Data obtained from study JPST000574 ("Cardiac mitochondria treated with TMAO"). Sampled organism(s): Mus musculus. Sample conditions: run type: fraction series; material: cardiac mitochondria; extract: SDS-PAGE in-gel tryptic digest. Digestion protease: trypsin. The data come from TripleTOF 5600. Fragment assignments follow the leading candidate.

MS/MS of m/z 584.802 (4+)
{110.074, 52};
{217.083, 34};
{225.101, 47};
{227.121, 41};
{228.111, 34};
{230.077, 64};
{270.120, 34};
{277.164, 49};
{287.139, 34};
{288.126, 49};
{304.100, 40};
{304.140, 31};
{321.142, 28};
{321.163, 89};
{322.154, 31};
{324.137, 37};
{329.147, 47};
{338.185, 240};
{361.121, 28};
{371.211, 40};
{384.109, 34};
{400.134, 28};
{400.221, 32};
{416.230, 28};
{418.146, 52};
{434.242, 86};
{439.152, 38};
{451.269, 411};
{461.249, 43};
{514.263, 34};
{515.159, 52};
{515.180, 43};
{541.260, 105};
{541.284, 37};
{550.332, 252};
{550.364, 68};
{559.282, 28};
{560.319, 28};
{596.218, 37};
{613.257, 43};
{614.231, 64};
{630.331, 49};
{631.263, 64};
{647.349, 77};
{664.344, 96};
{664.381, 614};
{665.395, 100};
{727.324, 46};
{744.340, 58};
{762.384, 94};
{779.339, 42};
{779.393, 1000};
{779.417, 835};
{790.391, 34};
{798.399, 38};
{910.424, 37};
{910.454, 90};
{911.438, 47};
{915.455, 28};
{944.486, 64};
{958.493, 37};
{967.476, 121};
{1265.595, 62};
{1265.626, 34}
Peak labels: 371.211 y3+ +HSK; 944.486 y9+; 541.284 y10++ +H; 1265.626 y12+ +PS; 559.282 b6+; 958.493 b11+; 541.260 b6-H2O+; 798.399 b9-H2O+; 910.454 b20-H2O++; 779.417 p+++; 110.074 imm(H)
ID: LSASEALGSAALPSHSSAISQHSK, probable, 90%
Modifications: none; Calculated mass: 2335.1768 Da; Matched intensity: 22%; Cleavages seen: 6 of 23; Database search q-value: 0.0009; Protein: Alpha-ketoglutarate dehydrogenase component 4 (Kgd4, Q9CQX8); Neutral mass: 2335.179 Da